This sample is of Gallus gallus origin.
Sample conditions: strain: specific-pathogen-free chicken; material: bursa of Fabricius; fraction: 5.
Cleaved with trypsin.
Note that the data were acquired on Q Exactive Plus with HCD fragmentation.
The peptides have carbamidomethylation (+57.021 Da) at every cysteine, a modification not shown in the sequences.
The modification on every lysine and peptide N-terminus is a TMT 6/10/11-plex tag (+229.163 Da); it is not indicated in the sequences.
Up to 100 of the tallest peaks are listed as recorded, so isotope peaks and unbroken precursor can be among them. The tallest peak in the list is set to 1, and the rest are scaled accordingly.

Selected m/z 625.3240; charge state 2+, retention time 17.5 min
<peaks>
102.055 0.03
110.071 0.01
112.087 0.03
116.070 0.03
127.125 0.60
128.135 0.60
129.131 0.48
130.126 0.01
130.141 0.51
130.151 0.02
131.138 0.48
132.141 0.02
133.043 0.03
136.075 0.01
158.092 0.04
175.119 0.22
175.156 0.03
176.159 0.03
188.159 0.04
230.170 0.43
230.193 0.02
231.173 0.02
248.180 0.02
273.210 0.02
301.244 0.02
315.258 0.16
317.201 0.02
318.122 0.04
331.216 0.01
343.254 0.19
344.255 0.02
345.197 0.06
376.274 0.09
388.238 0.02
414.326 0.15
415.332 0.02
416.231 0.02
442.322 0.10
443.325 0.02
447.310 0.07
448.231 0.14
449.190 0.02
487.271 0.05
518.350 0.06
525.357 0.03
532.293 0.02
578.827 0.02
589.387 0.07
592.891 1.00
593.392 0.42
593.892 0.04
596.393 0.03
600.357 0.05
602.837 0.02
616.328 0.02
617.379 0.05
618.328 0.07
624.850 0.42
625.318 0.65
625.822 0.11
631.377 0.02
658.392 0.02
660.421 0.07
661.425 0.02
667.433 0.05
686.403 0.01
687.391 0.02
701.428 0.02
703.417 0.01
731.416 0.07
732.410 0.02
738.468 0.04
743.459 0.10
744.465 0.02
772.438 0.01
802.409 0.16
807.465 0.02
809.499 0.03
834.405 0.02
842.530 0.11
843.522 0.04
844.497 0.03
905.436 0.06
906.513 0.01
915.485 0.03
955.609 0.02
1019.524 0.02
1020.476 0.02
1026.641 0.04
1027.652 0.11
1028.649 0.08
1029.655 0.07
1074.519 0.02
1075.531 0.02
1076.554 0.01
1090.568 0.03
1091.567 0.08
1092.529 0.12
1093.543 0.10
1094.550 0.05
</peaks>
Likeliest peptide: DAALSDLCR (confidence 0.99)
Mods: only the fixed ones | Precursor error: -0.1 ppm | Share of listed intensity explained: 50% | Backbone bonds with an ion: 8 of 8 | Protein match: Terminal nucleotidyltransferase 4B (PAPD5, A0A1D5PH78) | Residues: 676-684 | Measured neutral mass: 1248.633 Da | Order not fixed by the main ion series: none
Explained peaks:
625.318	prec(2+)
127.125	reporter ion
128.135	reporter ion
130.141	reporter ion
131.138	reporter ion
129.131	reporter ion
230.170	tag ion
175.119	y1
802.409	b6
448.231	y3
625.822	prec(2+) iso1
345.197	b1
905.436	y8
487.271	b3
600.357	b4
158.092	y1-NH3
318.122	y2-NH3
112.087	immonium R-NH3
915.485	b7
133.043	immonium C(cam)
231.173	tag ion iso1
416.231	b2
616.328	prec-H2O(2+)
687.391	b5
132.141	reporter ion iso1
317.201	a1
388.238	a2
834.405	y7